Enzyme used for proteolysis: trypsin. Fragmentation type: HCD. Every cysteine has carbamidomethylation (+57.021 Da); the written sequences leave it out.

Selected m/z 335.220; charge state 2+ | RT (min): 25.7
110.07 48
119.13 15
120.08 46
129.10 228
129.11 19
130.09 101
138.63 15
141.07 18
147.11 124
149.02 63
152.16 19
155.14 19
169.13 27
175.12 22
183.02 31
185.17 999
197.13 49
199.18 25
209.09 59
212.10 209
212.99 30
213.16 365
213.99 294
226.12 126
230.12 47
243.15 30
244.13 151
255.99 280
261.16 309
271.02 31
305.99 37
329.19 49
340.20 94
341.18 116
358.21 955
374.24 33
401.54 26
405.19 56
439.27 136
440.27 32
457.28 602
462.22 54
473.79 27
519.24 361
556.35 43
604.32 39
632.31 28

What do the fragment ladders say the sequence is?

Precursor at m/z 335.220 and 2+, hence neutral mass 668.425 Da.

In the y series, reading runs from the C-terminus and begins at water plus a proton (19.018):
y1 147.11: +128.09 = K
y2 261.16: +114.05 = N
y3 358.21: +97.05 = P
y4 457.28: +99.07 = V
y5 556.35: +99.07 = V
Step from the last y ion to MH+: 113.08 = L/I

LVVPNK, calculated mass 668.422 Da, is the peptide that was matched. Telling L from I takes more than these masses.

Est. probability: 99%
Interpreted peaks: 129.10 -> y1-H2O; 130.09 -> y1-NH3; 147.11 -> y1; 169.13 -> int(VP-CO); 185.17 -> a2; 197.13 -> int(VP); 212.10 -> int(PN); 213.16 -> b2; 243.15 -> y2-H2O; 244.13 -> y2-NH3; 261.16 -> y2; 340.20 -> y3-H2O; 341.18 -> y3-NH3; 358.21 -> y3; 439.27 -> y4-H2O; 457.28 -> y4; 556.35 -> y5